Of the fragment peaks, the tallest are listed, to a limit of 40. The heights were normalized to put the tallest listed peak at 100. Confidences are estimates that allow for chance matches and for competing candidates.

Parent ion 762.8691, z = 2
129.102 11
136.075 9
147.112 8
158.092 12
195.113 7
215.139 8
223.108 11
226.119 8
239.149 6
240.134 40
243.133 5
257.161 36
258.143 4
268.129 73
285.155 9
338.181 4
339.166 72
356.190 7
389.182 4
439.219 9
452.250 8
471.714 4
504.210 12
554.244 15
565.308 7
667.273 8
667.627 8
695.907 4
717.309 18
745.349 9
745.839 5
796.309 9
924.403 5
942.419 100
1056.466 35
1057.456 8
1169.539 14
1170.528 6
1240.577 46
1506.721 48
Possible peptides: unassigned
Observed mass: 1523.724 Da

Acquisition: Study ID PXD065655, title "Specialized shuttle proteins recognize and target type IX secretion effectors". Sample source (organism): Flavobacterium johnsoniae. The sample: strain: CJ1827 (streptomycin-resistant derivative of ATCC 17061); material: cell lysate; medium: Casitone Yeast Extract (CYE); extract: anti-GFP co-immunoprecipitation after DSSO cross-linking. Protease for the digest: trypsin. Spectrometer: Q Exactive Plus. Note that fragments of known charge are reported as if singly charged.